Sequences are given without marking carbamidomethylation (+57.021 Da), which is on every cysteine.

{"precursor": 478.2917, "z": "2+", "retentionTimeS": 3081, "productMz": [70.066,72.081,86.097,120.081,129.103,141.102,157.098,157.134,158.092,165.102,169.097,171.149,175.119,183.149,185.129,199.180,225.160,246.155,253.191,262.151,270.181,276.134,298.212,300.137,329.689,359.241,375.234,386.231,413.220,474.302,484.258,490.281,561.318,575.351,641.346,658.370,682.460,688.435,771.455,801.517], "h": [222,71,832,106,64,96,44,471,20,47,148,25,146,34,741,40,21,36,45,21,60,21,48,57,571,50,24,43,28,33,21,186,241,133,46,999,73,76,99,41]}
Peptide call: ALLPAMLAR (confident)
Chemical formula: C43H78N12O10S
Precursor error: +0.4 ppm
Bond coverage: 7 of 8
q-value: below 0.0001
Species: Frankia alni
Neutral mass: 954.569 Da
Order not shown by the fragments: A1-L2
Matched peaks: 70.066 -> imm P, 86.097 -> imm L/I, 141.102 -> int(PA-CO), 157.134 -> a2, 158.092 -> y1-NH3, 169.097 -> int(PA), 175.119 -> y1, 185.129 -> b2, 246.155 -> y2, 298.212 -> b3, 300.137 -> int(PAM), 329.689 -> y6 2+, 359.241 -> y3, 386.231 -> y7 2+, 413.220 -> int(LPAM), 484.258 -> int(PAMLA), 490.281 -> y4, 561.318 -> y5, 641.346 -> y6-NH3, 658.370 -> y6, 771.455 -> y7

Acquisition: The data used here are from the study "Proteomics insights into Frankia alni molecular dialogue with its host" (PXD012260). Taxonomy: Frankia alni ACN14a. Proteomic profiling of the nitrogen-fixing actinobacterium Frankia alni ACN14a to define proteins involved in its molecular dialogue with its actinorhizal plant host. Recorded for this sample: strain: ACN14a. The proteins underwent trypsin digestion. Instrument | Q Exactive.